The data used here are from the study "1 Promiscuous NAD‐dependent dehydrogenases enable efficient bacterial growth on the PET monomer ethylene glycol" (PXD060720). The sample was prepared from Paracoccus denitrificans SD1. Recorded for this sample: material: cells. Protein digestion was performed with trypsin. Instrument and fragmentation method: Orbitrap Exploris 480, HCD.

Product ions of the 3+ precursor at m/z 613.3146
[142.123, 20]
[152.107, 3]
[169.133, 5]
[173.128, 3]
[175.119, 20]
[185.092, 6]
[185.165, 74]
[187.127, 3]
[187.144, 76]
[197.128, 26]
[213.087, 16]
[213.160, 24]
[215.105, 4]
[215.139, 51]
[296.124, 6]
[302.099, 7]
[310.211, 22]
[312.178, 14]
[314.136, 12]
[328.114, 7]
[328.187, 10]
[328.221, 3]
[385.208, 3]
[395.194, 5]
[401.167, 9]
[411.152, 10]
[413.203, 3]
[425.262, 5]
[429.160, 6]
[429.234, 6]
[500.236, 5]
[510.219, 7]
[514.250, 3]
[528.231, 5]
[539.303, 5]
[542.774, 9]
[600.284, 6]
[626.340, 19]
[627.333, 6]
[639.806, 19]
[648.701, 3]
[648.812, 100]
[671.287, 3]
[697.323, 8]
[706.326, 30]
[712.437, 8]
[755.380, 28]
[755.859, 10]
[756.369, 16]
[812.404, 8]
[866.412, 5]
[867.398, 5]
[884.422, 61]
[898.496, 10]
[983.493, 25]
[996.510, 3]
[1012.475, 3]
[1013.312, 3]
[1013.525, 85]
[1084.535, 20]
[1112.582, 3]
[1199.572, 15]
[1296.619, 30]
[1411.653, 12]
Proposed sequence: ITLVDPDTVEESNLHR
Estimated confidence: high, 99%
Monoisotopic mass: 1836.9218 Da
Bond coverage: 14 of 15
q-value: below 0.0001
Organism: Paracoccus denitrificans
Neutral mass: 1836.922 Da
Stretches of unproven order: I1-T2
Identified fragments: {"y1": 175.119, "int. DP-CO": 185.092, "int. LV-CO": 185.165, "a2": 187.144, "b2-H2O": 197.128, "int. DP": 213.087, "int. LV": 213.160, "b2": 215.139, "int. PDT-H2O": 296.124, "b3-H2O": 310.211, "y2": 312.178, "int. PDT": 314.136, "int. DPD": 328.114, "int. LVD": 328.187, "b3": 328.221, "int. PDTV": 413.203, "y3": 425.262, "int. DPDT": 429.160, "int. TLVD": 429.234, "y4": 539.303, "y9²⁺": 542.774, "y10²⁺": 600.284, "y5": 626.340, "y11-H2O²⁺": 639.806, "y11²⁺": 648.812, "int. PDTVEE": 671.287, "y12-H2O²⁺": 697.323, "y12²⁺": 706.326, "y6": 755.380, "y13²⁺": 755.859, "y14²⁺": 812.404, "y7-H2O": 866.412, "y7-NH3": 867.398, "y7": 884.422, "y8": 983.493, "y9": 1084.535, "y10": 1199.572, "y11": 1296.619, "y12": 1411.653}